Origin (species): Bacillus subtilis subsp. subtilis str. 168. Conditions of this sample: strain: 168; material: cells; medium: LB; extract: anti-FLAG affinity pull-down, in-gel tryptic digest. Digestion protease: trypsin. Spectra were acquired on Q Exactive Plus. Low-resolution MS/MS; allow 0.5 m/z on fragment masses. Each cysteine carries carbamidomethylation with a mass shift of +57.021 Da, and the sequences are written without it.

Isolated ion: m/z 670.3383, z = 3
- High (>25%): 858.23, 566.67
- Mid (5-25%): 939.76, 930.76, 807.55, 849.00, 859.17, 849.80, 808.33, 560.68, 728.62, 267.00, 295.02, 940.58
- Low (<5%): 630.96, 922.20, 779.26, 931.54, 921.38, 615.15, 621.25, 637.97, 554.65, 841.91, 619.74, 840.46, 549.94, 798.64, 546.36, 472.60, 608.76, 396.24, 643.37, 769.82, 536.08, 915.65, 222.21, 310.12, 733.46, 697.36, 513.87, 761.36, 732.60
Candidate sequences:
1. MYTGTILMHQTSVHVYK	99%
Molecular formula: C90H141N23O25S2
Precursor error: +1.0 ppm
Share of listed intensity explained: 60%
Cleavages seen: 6 of 16
Organism: Bacillus subtilis
Order not shown by the fragments: I6-M8, H9-K17
Identified fragments:
267.00  a(2)
295.02  b(2)
549.94  y(9)²⁺
728.62  y(12)²⁺
779.26  y(13)²⁺
807.55  y(14)²⁺
849.00  y(15)-H2O²⁺
858.23  y(15)²⁺
930.76  y(16)-H2O²⁺
939.76  y(16)²⁺